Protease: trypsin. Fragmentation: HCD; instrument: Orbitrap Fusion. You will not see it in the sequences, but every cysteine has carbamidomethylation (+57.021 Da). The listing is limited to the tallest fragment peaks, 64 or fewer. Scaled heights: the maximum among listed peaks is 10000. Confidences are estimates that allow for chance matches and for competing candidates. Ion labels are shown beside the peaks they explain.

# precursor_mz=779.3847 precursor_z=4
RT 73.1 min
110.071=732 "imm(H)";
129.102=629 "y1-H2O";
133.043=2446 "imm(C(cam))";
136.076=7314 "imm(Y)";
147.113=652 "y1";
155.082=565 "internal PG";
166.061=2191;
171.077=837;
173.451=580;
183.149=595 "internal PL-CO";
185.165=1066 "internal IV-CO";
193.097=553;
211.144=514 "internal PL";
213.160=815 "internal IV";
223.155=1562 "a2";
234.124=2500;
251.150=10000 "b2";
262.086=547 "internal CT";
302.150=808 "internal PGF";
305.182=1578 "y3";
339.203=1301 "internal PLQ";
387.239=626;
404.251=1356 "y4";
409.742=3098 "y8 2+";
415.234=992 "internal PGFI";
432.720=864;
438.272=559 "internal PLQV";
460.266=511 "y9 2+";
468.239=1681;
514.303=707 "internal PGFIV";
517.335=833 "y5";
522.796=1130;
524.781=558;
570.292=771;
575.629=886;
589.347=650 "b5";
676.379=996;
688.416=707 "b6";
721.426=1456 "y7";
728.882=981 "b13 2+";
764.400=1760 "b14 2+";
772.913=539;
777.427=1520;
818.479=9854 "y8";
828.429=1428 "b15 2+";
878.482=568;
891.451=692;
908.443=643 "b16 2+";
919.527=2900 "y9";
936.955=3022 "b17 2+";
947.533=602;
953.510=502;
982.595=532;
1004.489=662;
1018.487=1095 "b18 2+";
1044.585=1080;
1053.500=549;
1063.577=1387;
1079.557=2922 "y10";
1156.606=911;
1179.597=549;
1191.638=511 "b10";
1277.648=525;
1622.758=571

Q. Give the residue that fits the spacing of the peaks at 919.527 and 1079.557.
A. The gap equals 160.030 and corresponds to cysteine (C) with carbamidomethylation, which has a residue mass of 160.031.

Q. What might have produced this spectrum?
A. LHPLQVSWMVHGAAQCGYCTPGFIVSAK, 99%